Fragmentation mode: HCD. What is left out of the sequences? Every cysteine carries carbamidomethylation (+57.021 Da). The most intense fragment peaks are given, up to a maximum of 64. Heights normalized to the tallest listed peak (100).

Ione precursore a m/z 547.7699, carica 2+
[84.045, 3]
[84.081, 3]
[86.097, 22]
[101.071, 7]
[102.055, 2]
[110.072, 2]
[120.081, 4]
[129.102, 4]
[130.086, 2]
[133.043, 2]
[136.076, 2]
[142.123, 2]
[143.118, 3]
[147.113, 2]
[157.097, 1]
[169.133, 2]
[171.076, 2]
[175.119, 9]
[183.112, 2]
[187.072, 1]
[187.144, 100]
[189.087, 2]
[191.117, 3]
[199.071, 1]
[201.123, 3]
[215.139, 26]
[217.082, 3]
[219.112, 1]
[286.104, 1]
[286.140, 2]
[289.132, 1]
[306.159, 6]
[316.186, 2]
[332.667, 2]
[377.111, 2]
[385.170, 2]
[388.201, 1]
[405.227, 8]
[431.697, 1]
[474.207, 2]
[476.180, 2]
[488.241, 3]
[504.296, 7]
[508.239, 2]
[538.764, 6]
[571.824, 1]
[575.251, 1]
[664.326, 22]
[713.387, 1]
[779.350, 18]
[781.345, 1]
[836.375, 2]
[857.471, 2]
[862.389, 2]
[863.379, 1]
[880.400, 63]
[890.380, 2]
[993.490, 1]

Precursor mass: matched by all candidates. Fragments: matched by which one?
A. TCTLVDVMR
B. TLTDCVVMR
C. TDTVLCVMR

B = TLTDCVVMR.

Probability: 0.99
Matched peaks: y1 (175.119) | y2 (306.159) | y3 (405.227) | y4 (504.296) | y5 (664.326) | y5²⁺ (332.667) | y6 (779.350) | y7 (880.400) | y8 (993.490) | b2 (215.139) | b3 (316.186) | y2-NH3 (289.132) | y3-NH3 (388.201) | y7-H2O (862.389) | y7-NH3 (863.379) | y7-H2O²⁺ (431.697) | y8-H2O²⁺ (488.241) | a2 (187.144) | precursor-H2O²⁺ (538.764) | TD-CO internal (189.087) | TD-H2O internal (199.071) | TD internal (217.082) | TDC internal (377.111) | TDCV internal (476.180) | L/I immonium (86.097) | C(cam) immonium (133.043)